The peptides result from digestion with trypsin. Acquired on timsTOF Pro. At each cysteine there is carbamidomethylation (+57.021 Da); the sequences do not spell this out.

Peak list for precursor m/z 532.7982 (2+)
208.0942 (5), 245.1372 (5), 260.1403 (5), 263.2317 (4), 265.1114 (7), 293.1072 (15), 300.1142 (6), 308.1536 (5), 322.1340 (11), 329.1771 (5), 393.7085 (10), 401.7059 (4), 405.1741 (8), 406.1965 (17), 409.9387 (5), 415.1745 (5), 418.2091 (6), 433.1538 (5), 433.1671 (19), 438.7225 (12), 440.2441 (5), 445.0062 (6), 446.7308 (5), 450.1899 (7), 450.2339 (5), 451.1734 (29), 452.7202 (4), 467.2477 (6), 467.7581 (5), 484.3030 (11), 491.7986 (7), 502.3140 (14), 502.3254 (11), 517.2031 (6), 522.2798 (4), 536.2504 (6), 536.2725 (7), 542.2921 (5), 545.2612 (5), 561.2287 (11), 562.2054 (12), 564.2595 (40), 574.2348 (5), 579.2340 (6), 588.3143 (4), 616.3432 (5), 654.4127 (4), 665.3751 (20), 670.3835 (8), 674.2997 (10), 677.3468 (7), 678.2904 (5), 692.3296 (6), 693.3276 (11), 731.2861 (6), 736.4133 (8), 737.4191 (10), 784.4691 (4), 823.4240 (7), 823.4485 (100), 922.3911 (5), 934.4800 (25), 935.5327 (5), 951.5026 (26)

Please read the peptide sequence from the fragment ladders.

Precursor m/z = 532.7982, charge = 2+, neutral mass = 1063.582 Da.

y series from the C-terminal end, starting value H2O + H+ (19.018):
y ion 502.3254: +483.3076 = an open gap
y ion 665.3751: +163.0497 = Y
y ion 736.4133: +71.0382 = A
y ion 823.4485: +87.0352 = S
y ion 951.5026: +128.0541 = Q
Final y -> MH+: 113.09 = L/I

b ladder, starting at 1.007 for a proton, read from the N-terminus:
b ion 329.1771: +328.1698 = an open gap
b ion 692.3296: +363.1525 = an open gap
The gap from the last b ion to the whole peptide (MH+, less water) is 354.25, which corresponds to an open gap

Joining the ladders at b 692.3296 and y 502.3254: 129.06 = E

Sequence with mass gaps: LQSAYE<354.25>. I and L are not distinguished.

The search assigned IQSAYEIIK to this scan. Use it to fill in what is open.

354.25 = IIK (calculated 354.263)
Its calculated mass is 1063.591 Da, and the precursor gives 1063.582.

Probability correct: 0.99
Fragment matches: {"internal-SAY": 322.1340, "b3": 329.1771, "internal-QSAY": 450.1899, "internal-SAYE": 451.1734, "y8-18^2+": 467.2477, "y4-18": 484.3030, "y4": 502.3254, "b5-18": 545.2612, "y5": 665.3751, "b6-18": 674.2997, "b6": 692.3296, "y6": 736.4133, "y7": 823.4485, "y8-17": 934.4800, "y8": 951.5026}